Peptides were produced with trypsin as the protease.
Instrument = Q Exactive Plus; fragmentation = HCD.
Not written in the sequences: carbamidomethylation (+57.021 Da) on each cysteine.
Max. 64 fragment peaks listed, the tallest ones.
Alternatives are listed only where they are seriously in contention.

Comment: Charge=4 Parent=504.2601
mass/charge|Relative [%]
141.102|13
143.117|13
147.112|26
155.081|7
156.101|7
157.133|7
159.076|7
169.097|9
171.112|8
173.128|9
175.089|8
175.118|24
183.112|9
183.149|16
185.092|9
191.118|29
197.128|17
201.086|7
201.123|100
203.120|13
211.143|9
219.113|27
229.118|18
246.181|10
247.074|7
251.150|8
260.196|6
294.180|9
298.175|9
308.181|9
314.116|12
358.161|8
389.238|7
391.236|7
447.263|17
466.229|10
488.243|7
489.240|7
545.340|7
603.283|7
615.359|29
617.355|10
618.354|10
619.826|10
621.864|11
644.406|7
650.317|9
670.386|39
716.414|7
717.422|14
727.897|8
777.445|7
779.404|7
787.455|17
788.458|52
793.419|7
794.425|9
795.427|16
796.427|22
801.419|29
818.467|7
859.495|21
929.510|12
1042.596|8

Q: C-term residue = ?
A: R (arginine).

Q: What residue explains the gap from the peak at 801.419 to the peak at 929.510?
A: With a residue mass of 128.095, lysine (K) matches the gap of 128.091.

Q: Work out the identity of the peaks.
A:
175.118 → y1 +R
447.263 → y4 +SGK
615.359 → y6 +PA
308.181 → y6 2+
801.419 → y8 +GE
929.510 → y9 +K
1042.596 → y10 +L
621.864 → y12 2+ +SI
670.386 → y13 2+ +P
727.897 → y14 2+ +D
793.419 → y15 2+ +M
229.118 → b2 +DI
358.161 → b3 +E
201.123 → a2
298.175 → internal PSI

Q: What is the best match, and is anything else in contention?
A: DIEAMDPSILKGEPASGKR
Confidence: 0.99

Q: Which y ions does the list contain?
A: y1, y4, y6, y8, y9, y10, y12, y13, y14 and y15.

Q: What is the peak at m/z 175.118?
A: The ion y1 gives the peak at m/z 175.118; it corresponds to the last residue (R), charge 1+.

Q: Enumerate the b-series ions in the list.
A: b2 and b3.